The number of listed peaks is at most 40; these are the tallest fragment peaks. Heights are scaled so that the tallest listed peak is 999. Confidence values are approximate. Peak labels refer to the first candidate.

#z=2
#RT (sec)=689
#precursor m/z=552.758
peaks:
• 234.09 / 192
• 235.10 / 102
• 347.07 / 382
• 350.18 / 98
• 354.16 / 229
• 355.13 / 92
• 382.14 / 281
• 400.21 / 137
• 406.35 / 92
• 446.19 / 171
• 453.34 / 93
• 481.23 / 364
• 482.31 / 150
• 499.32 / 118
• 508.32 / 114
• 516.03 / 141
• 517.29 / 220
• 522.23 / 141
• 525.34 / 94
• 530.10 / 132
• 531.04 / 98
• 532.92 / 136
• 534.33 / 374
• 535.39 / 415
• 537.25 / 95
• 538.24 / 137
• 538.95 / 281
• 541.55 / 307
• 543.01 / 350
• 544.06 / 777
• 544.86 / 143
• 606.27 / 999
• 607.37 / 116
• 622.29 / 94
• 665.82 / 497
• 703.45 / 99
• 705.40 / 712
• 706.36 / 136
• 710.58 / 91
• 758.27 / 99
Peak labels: 347.07 -> y(3) | 446.19 -> y(4) | 606.27 -> y(5) | 705.40 -> y(6) | 400.21 -> b(4) | 499.32 -> b(5) | 758.27 -> b(7) | 382.14 -> b(4)-H2O | 481.23 -> b(5)-H2O | 544.06 -> p-H2O^2 | 482.31 -> b(5)-H2O 13C | 607.37 -> y(5) 13C | 706.36 -> y(6) 13C
Peptide call: EGNVVC[Carbamidomethyl]VN[Deamidated]GR [leaning, 75%]
Precursor neutral mass: 1103.501 Da

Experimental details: The sample material stems from Trypanosoma brucei brucei TREU927. Sample conditions: strain: TREU927; material: affinity-purified mitoribosomal small subunit assembly intermediate. Protease used: trypsin. The measurements were made on LTQ Orbitrap Elite. Expect fragment mass errors of up to 0.5 m/z.